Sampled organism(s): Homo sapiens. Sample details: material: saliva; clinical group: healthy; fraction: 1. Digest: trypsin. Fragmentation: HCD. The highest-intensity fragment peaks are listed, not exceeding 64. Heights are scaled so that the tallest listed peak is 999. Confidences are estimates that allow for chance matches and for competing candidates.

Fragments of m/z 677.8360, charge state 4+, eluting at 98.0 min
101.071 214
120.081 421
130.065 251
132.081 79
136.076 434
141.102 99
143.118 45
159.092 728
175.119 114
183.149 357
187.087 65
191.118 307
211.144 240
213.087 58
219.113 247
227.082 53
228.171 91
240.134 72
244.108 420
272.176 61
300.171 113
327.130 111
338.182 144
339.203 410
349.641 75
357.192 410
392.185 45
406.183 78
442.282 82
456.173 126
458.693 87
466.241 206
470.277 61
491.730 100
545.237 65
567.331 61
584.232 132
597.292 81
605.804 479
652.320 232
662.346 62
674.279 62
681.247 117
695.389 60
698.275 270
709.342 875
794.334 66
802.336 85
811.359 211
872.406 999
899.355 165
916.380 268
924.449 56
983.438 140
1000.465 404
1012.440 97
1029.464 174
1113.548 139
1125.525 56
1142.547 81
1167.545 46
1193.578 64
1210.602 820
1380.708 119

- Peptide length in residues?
  It contains 22 residues.

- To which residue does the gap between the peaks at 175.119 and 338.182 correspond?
  Difference 163.063, in line with tyrosine (Y) (residue mass 163.063).

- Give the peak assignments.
  175.119: y1
338.182: y2
466.241: y3
652.320: y4
709.342: y5
872.406: y6
1000.465: y7
1113.548: y8
1210.602: y9
605.804: y9^2
662.346: y10^2
1380.708: y11
219.113: b2
545.237: b5
674.279: b6
802.336: b7
916.380: b8
1029.464: b9
1142.547: b10
983.438: y7-NH3
1193.578: y9-NH3
597.292: y9-NH3^2
899.355: b8-NH3
1012.440: b9-NH3
1125.525: b10-NH3
191.118: a2
183.149: int LP-CO
211.144: int LP
213.087: int PD
244.108: int WG
272.176: int LW-CO
300.171: int LW
327.130: int PDN
339.203: int PLQ
357.192: int LWG
456.173: int PDNE
470.277: int ILWG
584.232: int PDNEQ
698.275: int PDNEQN
101.071: imm(Q)
120.081: imm(F)
136.076: imm(Y)
159.092: imm(W)

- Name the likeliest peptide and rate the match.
  FAPDNEQNILWGLPLQYGWQYR, probability 0.99